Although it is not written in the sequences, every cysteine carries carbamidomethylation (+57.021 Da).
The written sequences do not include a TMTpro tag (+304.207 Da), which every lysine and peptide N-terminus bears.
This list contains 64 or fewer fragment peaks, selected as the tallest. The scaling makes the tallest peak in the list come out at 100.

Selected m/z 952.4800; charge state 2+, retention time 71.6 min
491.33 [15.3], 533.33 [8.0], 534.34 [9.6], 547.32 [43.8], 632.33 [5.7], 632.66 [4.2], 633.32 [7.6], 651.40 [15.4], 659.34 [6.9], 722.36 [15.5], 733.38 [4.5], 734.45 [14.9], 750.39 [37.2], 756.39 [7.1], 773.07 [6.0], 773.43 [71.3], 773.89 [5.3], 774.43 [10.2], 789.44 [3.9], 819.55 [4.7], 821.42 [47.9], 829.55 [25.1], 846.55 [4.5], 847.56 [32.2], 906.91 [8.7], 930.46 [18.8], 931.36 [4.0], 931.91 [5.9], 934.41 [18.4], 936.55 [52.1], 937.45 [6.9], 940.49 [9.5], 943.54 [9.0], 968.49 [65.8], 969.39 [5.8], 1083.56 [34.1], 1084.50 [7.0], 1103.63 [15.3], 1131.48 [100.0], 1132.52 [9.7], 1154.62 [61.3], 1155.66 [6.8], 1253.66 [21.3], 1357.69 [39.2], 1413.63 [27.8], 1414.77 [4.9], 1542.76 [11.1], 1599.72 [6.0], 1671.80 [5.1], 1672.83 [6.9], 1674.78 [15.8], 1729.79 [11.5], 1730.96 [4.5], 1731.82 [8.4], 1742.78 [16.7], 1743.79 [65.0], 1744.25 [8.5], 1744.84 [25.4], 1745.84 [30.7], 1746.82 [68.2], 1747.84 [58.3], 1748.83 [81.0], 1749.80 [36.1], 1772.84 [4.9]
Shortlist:
* GECVAFYPEGTLTR (confidence 0.99)
PTMs: only the fixed ones
Formula: C78[13C]7H131N19[15N]2O26S
Theoretical neutral mass: 1902.9470 Da
Error: -0.8 ppm
Explained intensity: 54%
Backbone bonds with an ion: 9 of 13
Measured neutral mass: 1902.945 Da
Interpreted peaks: 491.33 b2; 533.33 y9-H2O 2+; 547.32 y5; 633.32 b3-H2O; 651.40 b3; 659.34 y6-NH3; 722.36 a4; 733.38 b4-NH3; 750.39 b4; 756.39 y7-NH3; 773.43 y7; 821.42 b5; 936.55 y8; 937.45 y8 isotope; 940.49 a6; 943.54 precursor-H2O 2+; 968.49 b6; 969.39 b6 isotope; 1083.56 y9; 1084.50 y9 isotope; 1131.48 b7; 1132.52 b7 isotope; 1154.62 y10; 1155.66 y10 isotope; 1253.66 y11; 1357.69 b9; 1413.63 y12; 1542.76 y13; 1729.79 b13; 1730.96 b13 isotope

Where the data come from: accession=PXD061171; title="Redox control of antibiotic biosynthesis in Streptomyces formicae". Material from Streptomyces formicae was analysed. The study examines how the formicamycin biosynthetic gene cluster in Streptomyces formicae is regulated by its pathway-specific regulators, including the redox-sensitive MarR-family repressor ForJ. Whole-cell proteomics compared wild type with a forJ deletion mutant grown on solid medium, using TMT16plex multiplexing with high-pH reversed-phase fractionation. Protein cleavage by trypsin. The fragmentation method was CID, and the measurements were made on Orbitrap Eclipse. MS2 resolution: low (0.5 m/z tolerance).